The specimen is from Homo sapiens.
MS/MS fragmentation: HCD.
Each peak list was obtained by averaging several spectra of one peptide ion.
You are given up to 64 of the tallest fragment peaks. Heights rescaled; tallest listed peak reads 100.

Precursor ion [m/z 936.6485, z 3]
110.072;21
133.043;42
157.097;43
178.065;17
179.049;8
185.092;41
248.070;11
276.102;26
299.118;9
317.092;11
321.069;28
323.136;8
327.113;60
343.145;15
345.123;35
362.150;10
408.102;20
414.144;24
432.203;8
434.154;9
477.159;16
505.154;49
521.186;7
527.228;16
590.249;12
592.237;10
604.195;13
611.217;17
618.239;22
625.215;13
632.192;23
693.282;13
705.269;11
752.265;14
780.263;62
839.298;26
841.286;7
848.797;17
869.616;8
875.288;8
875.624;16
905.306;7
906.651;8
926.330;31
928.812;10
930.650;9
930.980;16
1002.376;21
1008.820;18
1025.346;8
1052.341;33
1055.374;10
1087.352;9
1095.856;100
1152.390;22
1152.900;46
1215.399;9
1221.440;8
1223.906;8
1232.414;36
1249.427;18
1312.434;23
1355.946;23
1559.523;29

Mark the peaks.
179.049 y1 +C(+57.02), 276.102 y2 +P, 432.203 y3 +R, 592.237 y4 +C(+57.02), 752.265 y5 +C(+57.02), 839.298 y6 +S, 926.330 y7 +S, 1055.374 y8 +E, 1215.399 y9 +C(+57.02), 1559.523 y12 +PSC(+57.02), 780.263 y12++, 848.797 y13++ +H, 928.812 y14++ +C(+57.02), 1008.820 y15++ +C(+57.02), 1052.341 y16++ +S, 1095.856 y17++ +S, 1152.390 y18++ +I, 1232.414 y19++ +C(+57.02), 1312.434 y20++ +C(+57.02), 875.288 y20+++, 1355.946 y21++ +S, 185.092 b2 +PS, 345.123 b3 +C(+57.02), 505.154 b4 +C(+57.02), 618.239 b5 +I, 705.269 b6 +S, 1249.427 b10, 625.215 b10++, 1087.352 y17-NH3++, 1223.906 y19-NH3++, 327.113 b3-H2O, 157.097 a2, 477.159 a4, 590.249 a5, 1221.440 a10, 930.650 p-H2O+++, 930.980 p-NH3+++, 248.070 int. SC(+57.02), 321.069 int. C(+57.02)C(+57.02), 408.102 int. SC(+57.02)C(+57.02), 434.154 int. C(+57.02)C(+57.02)I, 521.186 int. SC(+57.02)C(+57.02)I, 110.072 Imm-H, 133.043 Imm-C(cam), 875.624 y20+++ iso1, 1152.900 y18++ iso1

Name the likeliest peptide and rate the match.
1) PSC(+57.02)C(+57.02)ISSC(+57.02)C(+57.02)HPSC(+57.02)C(+57.02)ESSC(+57.02)C(+57.02)RPC(+57.02) (99%)